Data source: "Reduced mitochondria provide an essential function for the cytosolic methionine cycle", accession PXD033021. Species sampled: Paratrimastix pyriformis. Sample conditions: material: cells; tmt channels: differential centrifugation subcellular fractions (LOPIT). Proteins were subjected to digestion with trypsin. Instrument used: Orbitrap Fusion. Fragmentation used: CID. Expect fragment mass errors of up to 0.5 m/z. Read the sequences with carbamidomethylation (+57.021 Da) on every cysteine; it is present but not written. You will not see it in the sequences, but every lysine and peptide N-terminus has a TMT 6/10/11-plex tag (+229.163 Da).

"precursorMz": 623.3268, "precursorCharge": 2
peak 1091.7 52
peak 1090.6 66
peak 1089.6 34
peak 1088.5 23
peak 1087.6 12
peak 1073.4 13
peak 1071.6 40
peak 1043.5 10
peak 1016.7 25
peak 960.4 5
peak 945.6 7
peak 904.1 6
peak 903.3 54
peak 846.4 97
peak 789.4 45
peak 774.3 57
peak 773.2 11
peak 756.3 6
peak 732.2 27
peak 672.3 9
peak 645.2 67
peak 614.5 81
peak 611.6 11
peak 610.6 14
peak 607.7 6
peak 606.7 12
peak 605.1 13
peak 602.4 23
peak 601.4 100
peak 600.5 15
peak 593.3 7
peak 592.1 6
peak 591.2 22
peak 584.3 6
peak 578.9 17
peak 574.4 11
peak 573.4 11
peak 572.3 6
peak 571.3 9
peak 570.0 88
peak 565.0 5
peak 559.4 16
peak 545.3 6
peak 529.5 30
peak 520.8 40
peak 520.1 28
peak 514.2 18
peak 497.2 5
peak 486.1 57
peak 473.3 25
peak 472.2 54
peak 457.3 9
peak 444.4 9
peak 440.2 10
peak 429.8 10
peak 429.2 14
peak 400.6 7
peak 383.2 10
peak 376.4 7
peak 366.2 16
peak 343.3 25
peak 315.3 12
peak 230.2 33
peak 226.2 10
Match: LEEMGGPQR
Confidence in the match: 99%
Modifications: only the fixed ones; Chemical formula: C49[13C]4H89N14[15N]O17S; Theoretical neutral mass: 1244.6386 Da; Mass error: +0.3 ppm; Share of listed intensity explained: 49%; Bond coverage: 7 of 8; Order not fixed by the main ion series: P7-Q8
Ions assigned: b3 601.4 | b6 846.4 | parent-H2O²⁺ 614.5 | y6 645.2 | y7 774.3 | b2 472.2 | y8 903.3 | b5 789.4 | b8 1071.6 | b4 732.2 | b1 343.3 | b3 isotope 602.4 | y5 514.2 | a1 315.3 | a3 573.4 | y4-NH3 440.2 | y3-NH3 383.2 | y4 457.3 | a2 444.4 | y8 isotope 904.1 | y7-H2O 756.3 | b3-NH3 584.3 | y5-NH3 497.2